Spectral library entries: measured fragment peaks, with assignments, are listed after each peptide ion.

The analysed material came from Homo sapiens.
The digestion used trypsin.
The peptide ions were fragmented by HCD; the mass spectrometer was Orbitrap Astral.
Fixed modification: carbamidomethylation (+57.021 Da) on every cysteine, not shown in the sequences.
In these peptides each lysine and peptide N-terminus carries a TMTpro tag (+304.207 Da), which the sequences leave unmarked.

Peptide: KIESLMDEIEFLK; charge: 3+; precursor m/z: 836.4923
120.080|89 = imm(F)
140.357|60
144.687|42
179.169|44
215.138|43
230.170|381
232.176|46
233.180|229
305.213|195 = intact tag
355.264|48
369.262|191 = b_1²⁺
376.117|46 = internal MDE
388.288|108
411.806|43
425.803|63 = b_2²⁺
450.318|46
451.320|865 = y_1
476.326|69
490.326|294 = b_3²⁺
519.843|79
533.340|42
533.841|459 = b_4²⁺
563.402|50
564.405|471 = y_2
576.386|225
580.388|46
581.381|69 = b_5-H2O²⁺
582.400|43
589.880|54
590.383|286 = b_5²⁺
655.902|257 = b_6²⁺
711.473|420 = y_3
712.914|111
713.417|999 = b_7²⁺
737.516|80 = b_1
763.939|185
768.934|52 = b_8-H2O²⁺
777.434|97
777.937|996 = b_8²⁺
820.493|82
822.507|99 = y_4-H2O
825.481|69 = b_9-H2O²⁺
830.485|52 = precursor-H2O³⁺
833.979|49
834.481|201 = b_9²⁺
840.516|365 = y_4
850.601|66 = b_2
899.000|390 = b_10²⁺
953.601|124 = y_5
972.533|59 = b_11²⁺
979.641|75 = b_3
1082.635|91 = y_6
1102.129|43
1173.672|71
1175.667|96
1197.670|67 = y_7
1264.695|45
1265.693|80
1268.709|71
1270.708|95
1399.755|56
1425.828|84 = b_7
1554.884|82
1797.005|51 = b_10
Estimated probability: 0.99

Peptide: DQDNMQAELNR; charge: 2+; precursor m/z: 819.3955
110.071|307
112.086|127 = imm(R-NH3)
175.119|633 = y_1
190.054|151
230.170|152
270.194|140
305.217|389
316.159|138
319.232|179
322.244|131
335.681|182
382.097|160
385.218|124 = y_3-NH3
402.247|214 = y_3
408.195|140
414.285|143
420.241|338 = b_1
434.767|148
451.317|157
604.153|126
606.212|172
663.326|206 = b_3
666.776|317
698.279|124
730.251|142
755.405|362
764.301|214
783.192|145
787.387|234
800.282|151
810.393|235 = precursor-H2O²⁺
810.877|434 = precursor-NH3²⁺
813.318|154
897.425|168
908.405|182 = b_5
927.459|306
927.600|202
958.431|233 = y_8-NH3
975.468|695 = y_8
1013.282|216
1106.431|203
1201.521|309 = y_10-NH3
1218.548|532 = y_10
1233.443|161
1249.539|129
1282.590|128
1306.537|128
1333.572|127
1360.492|187
1394.649|151
1416.684|148
1418.647|190
1435.641|152
1441.590|405
1459.636|216
1475.669|196
1476.649|999
1476.742|136
1479.648|188
1480.668|456
1480.761|190
1481.663|572
1483.662|319
1524.682|122
Estimated probability: 0.98